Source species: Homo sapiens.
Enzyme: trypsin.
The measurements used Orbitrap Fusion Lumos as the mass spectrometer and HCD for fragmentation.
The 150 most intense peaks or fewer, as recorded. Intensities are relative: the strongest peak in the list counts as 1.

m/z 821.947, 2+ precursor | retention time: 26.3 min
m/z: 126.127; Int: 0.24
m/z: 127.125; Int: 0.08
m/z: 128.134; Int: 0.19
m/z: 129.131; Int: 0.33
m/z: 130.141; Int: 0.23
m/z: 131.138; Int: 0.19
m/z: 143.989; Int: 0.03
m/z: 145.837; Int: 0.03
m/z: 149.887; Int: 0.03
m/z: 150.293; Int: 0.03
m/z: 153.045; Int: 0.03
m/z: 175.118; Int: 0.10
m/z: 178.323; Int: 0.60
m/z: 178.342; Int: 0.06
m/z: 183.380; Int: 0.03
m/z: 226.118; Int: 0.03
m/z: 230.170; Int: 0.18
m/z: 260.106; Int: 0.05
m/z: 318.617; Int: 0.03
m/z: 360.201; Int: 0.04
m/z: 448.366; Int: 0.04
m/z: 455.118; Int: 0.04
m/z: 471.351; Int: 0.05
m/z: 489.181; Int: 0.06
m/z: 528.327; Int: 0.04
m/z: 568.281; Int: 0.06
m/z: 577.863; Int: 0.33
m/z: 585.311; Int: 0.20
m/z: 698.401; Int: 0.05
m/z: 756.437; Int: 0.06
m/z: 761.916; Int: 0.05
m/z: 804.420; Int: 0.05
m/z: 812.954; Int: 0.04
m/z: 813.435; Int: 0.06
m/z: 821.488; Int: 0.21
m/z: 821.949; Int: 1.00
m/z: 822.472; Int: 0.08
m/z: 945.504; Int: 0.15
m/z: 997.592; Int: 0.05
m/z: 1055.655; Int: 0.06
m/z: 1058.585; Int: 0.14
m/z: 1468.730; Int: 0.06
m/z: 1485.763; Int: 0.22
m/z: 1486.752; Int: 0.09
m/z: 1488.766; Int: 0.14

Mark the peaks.
y1 at 175.118, y3 at 360.201, y5 at 585.311, y6 at 698.401, y7 at 1055.655, y7²⁺ at 528.327, y8²⁺ at 577.863, y11²⁺ at 756.437, b2 at 260.106, b4 at 489.181, b6 at 945.504, b7 at 1058.585, y5-NH3 at 568.281, parent-H2O²⁺ at 812.954, parent-NH3²⁺ at 813.435, parent²⁺ at 821.949, PQ internal at 226.118, K(+229.16)L internal at 471.351, whole tag at 230.170, tag reporter at 126.127, tag reporter at 127.125, tag reporter at 128.134, tag reporter at 129.131, tag reporter at 130.141, tag reporter at 131.138

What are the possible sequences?
MQNDVK(+229.16)LPQGQR
Confidence in the match: high, 99%
Other candidates: nothing close

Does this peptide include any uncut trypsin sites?
Count: 1. Location: after K6.

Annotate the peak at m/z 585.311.
The ion y5 gives the peak at m/z 585.311; it corresponds to the last 5 residues (PQGQR), charge 1+.

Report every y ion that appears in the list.
y1, y3, y5, y6, y7, y8 and y11.